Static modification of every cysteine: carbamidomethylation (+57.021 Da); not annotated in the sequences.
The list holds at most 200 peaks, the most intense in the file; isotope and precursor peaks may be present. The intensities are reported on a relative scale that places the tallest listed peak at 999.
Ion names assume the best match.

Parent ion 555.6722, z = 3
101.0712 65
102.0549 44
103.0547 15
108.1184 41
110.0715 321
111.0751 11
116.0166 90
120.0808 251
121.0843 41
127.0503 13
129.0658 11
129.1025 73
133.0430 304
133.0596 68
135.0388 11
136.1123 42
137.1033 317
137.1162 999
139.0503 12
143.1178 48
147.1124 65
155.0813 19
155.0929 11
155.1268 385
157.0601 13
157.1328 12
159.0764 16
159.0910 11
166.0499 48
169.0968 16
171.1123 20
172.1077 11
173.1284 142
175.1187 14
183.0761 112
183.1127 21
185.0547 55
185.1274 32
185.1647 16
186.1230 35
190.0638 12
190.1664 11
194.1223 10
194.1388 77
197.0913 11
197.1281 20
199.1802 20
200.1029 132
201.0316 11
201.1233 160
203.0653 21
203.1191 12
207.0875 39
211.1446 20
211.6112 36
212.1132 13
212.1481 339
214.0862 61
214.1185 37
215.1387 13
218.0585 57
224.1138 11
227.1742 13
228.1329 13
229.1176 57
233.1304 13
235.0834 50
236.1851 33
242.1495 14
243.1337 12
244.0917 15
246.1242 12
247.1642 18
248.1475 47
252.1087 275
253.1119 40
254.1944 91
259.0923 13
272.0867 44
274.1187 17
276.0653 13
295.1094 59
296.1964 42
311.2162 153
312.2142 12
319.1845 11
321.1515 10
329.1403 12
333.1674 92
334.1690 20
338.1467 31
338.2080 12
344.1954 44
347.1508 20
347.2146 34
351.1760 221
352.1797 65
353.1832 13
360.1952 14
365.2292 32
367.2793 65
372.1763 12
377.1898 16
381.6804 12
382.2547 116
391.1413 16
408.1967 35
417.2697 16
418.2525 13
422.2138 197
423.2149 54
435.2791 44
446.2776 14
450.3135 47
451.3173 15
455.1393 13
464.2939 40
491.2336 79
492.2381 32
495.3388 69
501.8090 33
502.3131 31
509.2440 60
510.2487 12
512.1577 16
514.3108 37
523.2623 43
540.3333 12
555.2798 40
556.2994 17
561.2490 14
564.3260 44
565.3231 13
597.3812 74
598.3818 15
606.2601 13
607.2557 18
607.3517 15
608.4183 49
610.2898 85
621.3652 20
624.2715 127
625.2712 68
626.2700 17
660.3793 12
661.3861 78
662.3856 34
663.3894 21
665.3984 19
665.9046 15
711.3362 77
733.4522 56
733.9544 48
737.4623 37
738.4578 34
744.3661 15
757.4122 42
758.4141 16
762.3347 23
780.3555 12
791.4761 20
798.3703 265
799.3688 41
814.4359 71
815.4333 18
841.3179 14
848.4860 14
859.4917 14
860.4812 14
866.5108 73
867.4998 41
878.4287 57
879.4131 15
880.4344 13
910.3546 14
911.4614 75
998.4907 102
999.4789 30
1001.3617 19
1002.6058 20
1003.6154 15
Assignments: y1 +K(+8.01) 155.1268; y2 +G 212.1481; y3 +V 311.2162; y4 +A 382.2547; y5 +L 495.3388; y6 +L 608.4183; y7 +E 737.4623; y8 +E 866.5108; y9 +K(+8.01) 1002.6058; y9(2+) 501.8090; y12(2+) +VEV 665.3984; y13(2+) +K(+8.01) 733.4522; b2 +AQ 200.1029; b4 +K(+8.01)V 435.2791; b5 +E 564.3260; y1-H2O 137.1162; y2-H2O 194.1388; y4-NH3 365.2292; y6-NH3(2+) 296.1964; y8-H2O 848.4860; y11-NH3(2+) 607.3517; b2-NH3 183.0761; b3-NH3 319.1845; b4-H2O 417.2697; b4-NH3 418.2525; a2 172.1077; internal AVG 228.1329; internal EEL 372.1763; internal K(+8.01)VEV 464.2939; imm Q 101.0712; imm E 102.0549; y9(2+) 13C 502.3131; y12(2+) 13C 665.9046; y13(2+) 13C 733.9544; y9 13C 1003.6154
ID: AQK(+8.01)VEVK(+8.01)EELLAVGK(+8.01), 0.99
Mods: a heavy SILAC label on K3, a heavy SILAC label on K7 and a heavy SILAC label on K15; Elemental formula: C55[13C]18H129N13[15N]6O23; Precursor mass error: +0.8 ppm; Explained intensity: 32%; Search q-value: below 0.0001; Protein match: Proliferation marker protein Ki-67 (MKI67, P46013); Location: 2846-2860; Residues whose order the peaks leave open: A1-Q2

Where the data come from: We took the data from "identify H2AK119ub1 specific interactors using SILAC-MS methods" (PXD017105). Sample organism: Homo sapiens. Protein digestion was performed with trypsin. The instrument in this experiment was Q Exactive; ions were fragmented by HCD.